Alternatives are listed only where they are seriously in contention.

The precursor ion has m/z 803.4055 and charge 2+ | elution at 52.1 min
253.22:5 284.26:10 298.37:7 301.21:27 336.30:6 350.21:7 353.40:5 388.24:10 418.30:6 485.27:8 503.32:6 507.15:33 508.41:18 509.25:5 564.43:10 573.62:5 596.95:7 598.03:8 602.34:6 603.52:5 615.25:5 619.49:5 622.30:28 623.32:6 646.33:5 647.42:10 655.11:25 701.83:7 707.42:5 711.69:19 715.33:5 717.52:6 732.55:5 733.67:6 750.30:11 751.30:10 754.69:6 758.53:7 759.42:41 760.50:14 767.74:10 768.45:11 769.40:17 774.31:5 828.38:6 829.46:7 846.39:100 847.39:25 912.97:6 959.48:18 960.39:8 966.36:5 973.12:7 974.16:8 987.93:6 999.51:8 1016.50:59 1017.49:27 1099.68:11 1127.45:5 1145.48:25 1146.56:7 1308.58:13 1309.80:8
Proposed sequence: ALLYEGISHDFQGR (very strong)
Mods: none
Chemical formula: C72H108N20O22
Monoisotopic mass: 1604.7947 Da
Precursor error: +1.1 ppm
Backbone bonds with an ion: 9 of 13
Fragment assignments:
253.22 5 unknown
284.26 10 unknown
298.37 7 b3
301.21 27 unknown
336.30 6 unknown
350.21 7 unknown
353.40 5 unknown
388.24 10 unknown
418.30 6 unknown
485.27 8 unknown
503.32 6 unknown
507.15 33 y4
508.41 18 unknown
509.25 5 unknown
564.43 10 y10-H2O²⁺
573.62 5 unknown
596.95 7 unknown
598.03 8 unknown
602.34 6 unknown
603.52 5 unknown
615.25 5 unknown
619.49 5 a6
622.30 28 y5
623.32 6 y5+i
646.33 5 unknown
647.42 10 b6
655.11 25 y11²⁺
701.83 7 unknown
707.42 5 unknown
711.69 19 y12²⁺
715.33 5 unknown
717.52 6 unknown
732.55 5 unknown
733.67 6 unknown
750.30 11 unknown
751.30 10 unknown
754.69 6 unknown
758.53 7 unknown
759.42 41 y6
760.50 14 unknown
767.74 10 unknown
768.45 11 unknown
769.40 17 unknown
774.31 5 unknown
828.38 6 y7-H2O
829.46 7 unknown
846.39 100 y7
847.39 25 unknown
912.97 6 unknown
959.48 18 y8
960.39 8 y8+i
966.36 5 unknown
973.12 7 unknown
974.16 8 unknown
987.93 6 unknown
999.51 8 y9-NH3
1016.50 59 y9
1017.49 27 y9+i
1099.68 11 b10
1127.45 5 y10-H2O
1145.48 25 y10
1146.56 7 y10+i
1308.58 13 y11
1309.80 8 unknown

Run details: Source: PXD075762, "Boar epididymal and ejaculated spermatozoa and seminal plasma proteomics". Organism: Sus scrofa domesticus. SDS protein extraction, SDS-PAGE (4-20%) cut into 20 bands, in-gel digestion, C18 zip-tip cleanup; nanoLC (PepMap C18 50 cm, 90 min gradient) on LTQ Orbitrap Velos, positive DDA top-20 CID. Cleaved with trypsin. For these measurements the instrument was LTQ Orbitrap Velos and fragmentation was done by CID. Fragments were measured at unit resolution, so match them within 0.5 m/z.